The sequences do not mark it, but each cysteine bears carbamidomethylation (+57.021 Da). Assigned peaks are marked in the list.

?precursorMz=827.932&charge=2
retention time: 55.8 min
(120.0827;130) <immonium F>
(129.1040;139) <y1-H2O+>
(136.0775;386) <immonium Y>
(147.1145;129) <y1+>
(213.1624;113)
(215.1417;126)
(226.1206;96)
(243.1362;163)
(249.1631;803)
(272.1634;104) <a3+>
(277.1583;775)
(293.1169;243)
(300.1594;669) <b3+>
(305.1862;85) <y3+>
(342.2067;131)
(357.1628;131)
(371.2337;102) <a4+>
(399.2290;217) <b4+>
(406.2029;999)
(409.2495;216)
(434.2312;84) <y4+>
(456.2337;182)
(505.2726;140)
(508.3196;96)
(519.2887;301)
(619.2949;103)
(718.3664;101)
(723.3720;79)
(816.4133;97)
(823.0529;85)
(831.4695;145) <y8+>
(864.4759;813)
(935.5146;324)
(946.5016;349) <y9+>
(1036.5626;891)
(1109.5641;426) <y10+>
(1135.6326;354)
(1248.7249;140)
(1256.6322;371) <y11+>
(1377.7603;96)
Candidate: ADIVFYN[Deamidated]GLNLETGK (confidence 0.99)
Modifications: deamidation on N7
Chemical formula: C75H115N17O25
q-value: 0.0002
Protein: Metal ABC transporter substrate-binding protein (RAK27_11210, A0AAW9JX80)
Position in protein: 88-102
Neutral mass: 1653.849 Da

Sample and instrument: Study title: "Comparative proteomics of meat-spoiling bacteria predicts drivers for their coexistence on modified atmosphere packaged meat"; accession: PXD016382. Conditions of this sample: material: bacterial cells; medium: meat simulation medium; time: exponential growth phase. Digestion: trypsin. Acquisition details: instrument Q Exactive HF-X, fragmentation HCD.